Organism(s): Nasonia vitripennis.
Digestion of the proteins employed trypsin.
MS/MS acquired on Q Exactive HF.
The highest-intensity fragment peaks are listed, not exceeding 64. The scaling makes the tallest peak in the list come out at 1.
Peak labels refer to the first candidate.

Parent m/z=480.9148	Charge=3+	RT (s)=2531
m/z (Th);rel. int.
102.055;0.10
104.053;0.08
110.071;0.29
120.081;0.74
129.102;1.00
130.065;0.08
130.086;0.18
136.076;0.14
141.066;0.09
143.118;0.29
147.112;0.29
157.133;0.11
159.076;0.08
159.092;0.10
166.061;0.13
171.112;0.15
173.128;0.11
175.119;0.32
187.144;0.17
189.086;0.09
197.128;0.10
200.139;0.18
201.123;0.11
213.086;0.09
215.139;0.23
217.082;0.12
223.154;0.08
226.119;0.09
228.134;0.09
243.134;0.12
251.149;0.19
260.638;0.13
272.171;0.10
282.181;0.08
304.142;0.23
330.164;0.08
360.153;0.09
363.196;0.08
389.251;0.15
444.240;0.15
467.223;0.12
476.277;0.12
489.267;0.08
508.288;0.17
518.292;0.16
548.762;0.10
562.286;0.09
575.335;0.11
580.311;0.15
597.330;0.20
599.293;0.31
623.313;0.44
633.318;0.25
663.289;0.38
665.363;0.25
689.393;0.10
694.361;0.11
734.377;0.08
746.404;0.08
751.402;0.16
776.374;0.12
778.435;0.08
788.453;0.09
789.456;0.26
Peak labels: 147.112 (y1); 389.251 (y3); 518.292 (y4); 665.363 (y5); 778.435 (y6); 304.142 (b2); 663.289 (b5); 776.374 (b6); 129.102 (y1-H2O); 130.086 (y1-NH3); 599.293 (b5-CH4SO); 360.153 (internal-PFD); 102.055 (imm. E); 104.053 (imm. M); 120.081 (imm. F)
Candidate: RM(+15.99)PFDLFENKK (99%)
Modifications: oxidation on M2
Calculated monoisotopic mass: 1439.7231 Da
Precursor mass error: -0.4 ppm
Intensity explained: 38%
Protein: Heat shock protein 83 (A0A7M7GKI1)